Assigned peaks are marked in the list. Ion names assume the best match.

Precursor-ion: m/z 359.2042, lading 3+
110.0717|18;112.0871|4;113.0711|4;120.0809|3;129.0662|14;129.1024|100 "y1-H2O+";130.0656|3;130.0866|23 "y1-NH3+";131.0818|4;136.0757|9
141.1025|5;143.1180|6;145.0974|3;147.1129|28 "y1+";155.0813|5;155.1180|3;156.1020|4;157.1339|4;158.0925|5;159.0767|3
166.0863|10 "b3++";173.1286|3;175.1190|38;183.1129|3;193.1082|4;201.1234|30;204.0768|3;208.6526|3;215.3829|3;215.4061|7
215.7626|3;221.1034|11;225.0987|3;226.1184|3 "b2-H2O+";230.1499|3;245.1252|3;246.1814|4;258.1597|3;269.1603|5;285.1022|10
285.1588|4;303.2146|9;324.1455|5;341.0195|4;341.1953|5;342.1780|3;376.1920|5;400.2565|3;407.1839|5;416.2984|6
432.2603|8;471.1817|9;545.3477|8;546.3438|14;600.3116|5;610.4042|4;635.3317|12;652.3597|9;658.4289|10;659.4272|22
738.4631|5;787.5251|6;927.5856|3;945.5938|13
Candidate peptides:
1. KDSVDTVAIK - 60%

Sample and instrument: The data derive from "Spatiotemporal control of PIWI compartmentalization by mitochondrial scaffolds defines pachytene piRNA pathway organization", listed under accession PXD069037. Sample source (organism): Mus musculus. Recorded for this sample: material: testis; genotype: wild type; time: adult; extract: immunoprecipitate. Protease for the digest: trypsin. Tandem mass spectra were obtained on Q Exactive. Multiply charged fragments may be listed at their singly charged m/z, since the data were charge-deconvoluted.